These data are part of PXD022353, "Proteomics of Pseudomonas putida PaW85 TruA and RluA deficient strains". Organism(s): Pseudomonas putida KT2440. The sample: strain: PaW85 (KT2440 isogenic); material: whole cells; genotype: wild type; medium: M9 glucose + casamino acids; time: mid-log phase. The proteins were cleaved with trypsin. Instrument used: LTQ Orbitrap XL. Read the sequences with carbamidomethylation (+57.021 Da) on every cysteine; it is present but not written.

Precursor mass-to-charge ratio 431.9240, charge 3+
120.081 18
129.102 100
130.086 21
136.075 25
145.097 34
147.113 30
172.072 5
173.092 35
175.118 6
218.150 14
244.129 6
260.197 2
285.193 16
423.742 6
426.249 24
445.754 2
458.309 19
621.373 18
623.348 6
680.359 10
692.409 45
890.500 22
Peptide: KFKPLGEYLAK
Chance of being right: 99%
Could also be: nothing close
Modified residues: none
Formula: C63H100N14O15
Monoisotopic mass: 1292.7493 Da
Precursor mass error: +0.7 ppm
Explained intensity: 59%
Bonds covered: 5 of 10
Source protein: Phosphonate transport system-binding protein (ptxB, Q88PM6)
Residues: 43-53
Measured neutral mass: 1292.750 Da
What each peak is:
  120.081 imm F
  129.102 y1-H2O
  130.086 y1-NH3
  136.075 imm Y
  147.113 y1
  218.150 y2
  426.249 precursor-NH3 3+
  445.754 y8 2+
  623.348 y5
  680.359 y6
  890.500 y8
Probable co-eluting peptide: TAAYGLLR (2+), giving b2 173.092, y1 175.118, b3 244.129, y4 458.309, y5 621.373, y6 692.409